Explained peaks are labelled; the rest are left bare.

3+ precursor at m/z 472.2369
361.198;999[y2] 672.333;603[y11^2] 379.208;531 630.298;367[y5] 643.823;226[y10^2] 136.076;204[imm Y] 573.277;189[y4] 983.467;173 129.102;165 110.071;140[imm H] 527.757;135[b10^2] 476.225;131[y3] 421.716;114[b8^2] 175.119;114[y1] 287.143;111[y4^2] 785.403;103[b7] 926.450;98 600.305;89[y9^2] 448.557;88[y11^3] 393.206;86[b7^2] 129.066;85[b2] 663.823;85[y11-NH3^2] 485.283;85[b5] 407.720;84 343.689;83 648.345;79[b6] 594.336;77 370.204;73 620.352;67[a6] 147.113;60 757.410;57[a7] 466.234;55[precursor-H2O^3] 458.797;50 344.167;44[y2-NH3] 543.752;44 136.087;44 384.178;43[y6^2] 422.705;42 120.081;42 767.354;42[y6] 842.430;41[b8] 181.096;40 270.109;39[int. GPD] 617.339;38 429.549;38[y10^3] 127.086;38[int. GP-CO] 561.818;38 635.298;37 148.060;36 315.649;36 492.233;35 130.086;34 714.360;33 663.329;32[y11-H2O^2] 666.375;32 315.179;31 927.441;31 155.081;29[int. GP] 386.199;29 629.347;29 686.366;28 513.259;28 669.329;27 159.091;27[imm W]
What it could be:
1. AGSLRYHGPDWR (99%)
Modifications: none
Chemical formula: C63H91N21O17
Calculated monoisotopic mass: 1413.6902 Da
Bond coverage: 10 of 11
Observed mass: 1413.689 Da
Stretches of unproven order: L4-R5

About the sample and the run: Sample conditions: run type: standard. Fragmentation type: HCD. No biological sample was used; the peptides were synthesised.